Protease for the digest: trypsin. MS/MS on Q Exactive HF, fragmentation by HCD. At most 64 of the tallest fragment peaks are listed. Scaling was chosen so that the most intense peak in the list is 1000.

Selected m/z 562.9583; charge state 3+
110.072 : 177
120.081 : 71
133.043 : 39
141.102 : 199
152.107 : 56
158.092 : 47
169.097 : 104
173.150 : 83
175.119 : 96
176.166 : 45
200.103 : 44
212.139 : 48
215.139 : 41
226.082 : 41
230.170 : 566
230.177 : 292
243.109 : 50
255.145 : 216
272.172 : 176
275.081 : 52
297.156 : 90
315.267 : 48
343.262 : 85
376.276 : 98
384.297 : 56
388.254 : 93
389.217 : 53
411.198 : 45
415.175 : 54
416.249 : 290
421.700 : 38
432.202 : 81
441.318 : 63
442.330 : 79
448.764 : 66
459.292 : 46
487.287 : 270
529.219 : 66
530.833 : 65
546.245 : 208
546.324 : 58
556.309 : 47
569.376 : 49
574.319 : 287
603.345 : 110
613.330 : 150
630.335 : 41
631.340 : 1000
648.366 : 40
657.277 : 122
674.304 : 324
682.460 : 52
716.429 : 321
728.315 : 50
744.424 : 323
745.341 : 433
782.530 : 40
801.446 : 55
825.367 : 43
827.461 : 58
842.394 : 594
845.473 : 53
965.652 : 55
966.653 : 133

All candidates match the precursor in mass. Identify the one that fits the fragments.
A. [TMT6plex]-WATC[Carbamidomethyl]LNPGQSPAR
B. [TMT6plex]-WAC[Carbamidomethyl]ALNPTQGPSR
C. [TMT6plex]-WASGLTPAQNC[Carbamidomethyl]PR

Option C.

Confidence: 99%
Interpreted peaks:
- b4, 631.340
- y7, 842.394
- cleaved tag, 230.170
- y6, 745.341
- y5, 674.304
- b5, 744.424
- a5, 716.429
- b1, 416.249
- b3, 574.319
- b2, 487.287
- y2-17, 255.145
- y4, 546.245
- int PA-28, 141.102
- y2, 272.172
- b4-18, 613.330
- y5-17, 657.277
- a4, 603.345
- int PA, 169.097
- y1, 175.119
- a1, 388.254
- int PAQ, 297.156
- y3, 432.202
- y4-17, 529.219
- a3, 546.324
- b6-18, 827.461
- y3-17, 415.175
- b6, 845.473
- int NC[Carbamidomethyl], 275.081
- int QN, 243.109
- y6-17, 728.315
- y1-17, 158.092
- b3-18, 556.309
- a2, 459.292
- int PAQN, 411.198
- int AQ, 200.103
- y7-17, 825.367
- int LT, 215.139
- immonium C(cam), 133.043
- y7^2+, 421.700